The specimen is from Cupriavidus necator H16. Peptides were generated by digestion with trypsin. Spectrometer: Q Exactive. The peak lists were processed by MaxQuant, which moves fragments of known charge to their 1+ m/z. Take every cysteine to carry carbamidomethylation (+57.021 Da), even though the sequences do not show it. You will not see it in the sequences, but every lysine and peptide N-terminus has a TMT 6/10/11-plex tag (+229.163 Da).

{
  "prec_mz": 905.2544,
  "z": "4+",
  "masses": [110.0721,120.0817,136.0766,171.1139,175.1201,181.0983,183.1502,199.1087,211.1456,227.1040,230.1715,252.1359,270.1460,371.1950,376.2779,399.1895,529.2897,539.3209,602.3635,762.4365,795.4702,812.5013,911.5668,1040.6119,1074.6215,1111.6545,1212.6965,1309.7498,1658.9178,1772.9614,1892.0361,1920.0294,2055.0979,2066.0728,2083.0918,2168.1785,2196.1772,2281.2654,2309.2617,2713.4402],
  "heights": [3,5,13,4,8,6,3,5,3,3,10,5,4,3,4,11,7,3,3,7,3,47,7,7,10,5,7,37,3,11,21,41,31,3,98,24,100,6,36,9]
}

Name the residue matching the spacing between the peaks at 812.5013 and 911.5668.
Here the gap is 99.0655, a match for valine (V) with its residue mass of 99.0684.

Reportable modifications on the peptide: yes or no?
None to report.

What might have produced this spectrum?
KVGSEDGERIENFYLIPTAEVPLTNIVR
Confidence: high

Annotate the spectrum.
imm. F: 120.0817
imm. Y: 136.0766
int PT-CO: 171.1139
y1: 175.1201
int PT-H2O: 181.0983
int IP-CO: 183.1502
int PT: 199.1087
int IP: 211.1456
tag ion: 230.1715
int PTA-H2O: 252.1359
int PTA: 270.1460
int PTAE: 399.1895
int PLTNI: 539.3209
y5: 602.3635
y7-NH3: 795.4702
y7: 812.5013
y8: 911.5668
y9: 1040.6119
b6: 1074.6215
y10: 1111.6545
y11: 1212.6965
y12: 1309.7498
b11: 1658.9178
b12: 1772.9614
a13: 1892.0361
b13: 1920.0294
a14: 2055.0979
b14-NH3: 2066.0728
b14: 2083.0918
a15: 2168.1785
b15: 2196.1772
a16: 2281.2654
b16: 2309.2617

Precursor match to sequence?
Theoretical m/z 905.2540; mass error +0.4 ppm.

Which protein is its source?
Serine--tRNA ligase (serS, Q0KDK9), residues 222 to 249.

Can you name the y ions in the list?
y1, y5, y7, y8, y9, y10, y11 and y12.

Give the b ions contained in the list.
b6, b11, b12, b13, b14, b15 and b16.